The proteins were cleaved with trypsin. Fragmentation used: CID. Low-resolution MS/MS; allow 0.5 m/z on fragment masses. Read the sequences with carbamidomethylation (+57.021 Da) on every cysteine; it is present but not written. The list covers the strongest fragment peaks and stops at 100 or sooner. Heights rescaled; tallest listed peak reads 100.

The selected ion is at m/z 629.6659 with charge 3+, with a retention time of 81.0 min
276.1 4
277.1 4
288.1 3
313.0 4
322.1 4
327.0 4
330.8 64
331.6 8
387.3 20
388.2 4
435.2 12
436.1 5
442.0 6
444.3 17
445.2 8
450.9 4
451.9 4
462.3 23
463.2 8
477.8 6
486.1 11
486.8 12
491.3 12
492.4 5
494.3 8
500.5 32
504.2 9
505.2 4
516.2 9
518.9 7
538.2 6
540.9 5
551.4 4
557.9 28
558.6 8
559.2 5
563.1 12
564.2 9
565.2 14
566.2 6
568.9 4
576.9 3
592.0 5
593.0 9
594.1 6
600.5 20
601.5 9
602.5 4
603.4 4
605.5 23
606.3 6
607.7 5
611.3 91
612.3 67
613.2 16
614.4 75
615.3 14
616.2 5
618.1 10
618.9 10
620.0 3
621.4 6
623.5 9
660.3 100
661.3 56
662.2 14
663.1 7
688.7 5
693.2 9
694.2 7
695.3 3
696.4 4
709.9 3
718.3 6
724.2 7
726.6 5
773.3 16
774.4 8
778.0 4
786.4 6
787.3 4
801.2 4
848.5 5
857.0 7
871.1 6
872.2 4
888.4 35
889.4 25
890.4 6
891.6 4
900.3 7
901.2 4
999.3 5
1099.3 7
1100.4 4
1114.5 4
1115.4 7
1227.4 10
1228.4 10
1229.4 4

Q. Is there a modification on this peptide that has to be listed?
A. Negative.

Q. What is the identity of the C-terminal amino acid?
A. Arginine, R.

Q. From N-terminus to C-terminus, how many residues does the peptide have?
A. Length: 15 residues.

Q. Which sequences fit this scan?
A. FKFDFTNVDLPQFLR
Match probability: 0.99

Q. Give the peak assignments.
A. y(2) 288.1, y(3) 435.2, y(4) 563.1, y(5) 660.3, y(5) 2+ 330.8, y(6) 773.3, y(6) 2+ 387.3, y(7) 888.4, y(8) 2+ 494.3, y(9) 2+ 551.4, b(2) 276.1, b(4) 538.2, b(6) 786.4, b(7) 900.3, b(8) 999.3, b(8) 2+ 500.5, b(9) 1114.5, b(9) 2+ 557.9, b(10) 1227.4, b(10) 2+ 614.4, b(14) 2+ 857.0, b(8)-H2O 2+ 491.3, y(5) isotope 661.3, y(6) isotope 774.4, b(6) isotope 787.3, y(7) isotope 889.4, b(7) isotope 901.2, b(10) isotope 1228.4

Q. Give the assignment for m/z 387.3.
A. You are looking at y(6) 2+ at m/z 387.3, which corresponds to the last 6 residues (LPQFLR), charge 2+.

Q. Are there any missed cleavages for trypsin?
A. 1 skipped, after K2.

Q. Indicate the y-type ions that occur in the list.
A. y2, y3, y4, y5, y6, y7, y8 and y9.

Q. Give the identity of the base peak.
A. For m/z 660.3, the assignment is y(5): the last 5 residues (PQFLR), charge 1+.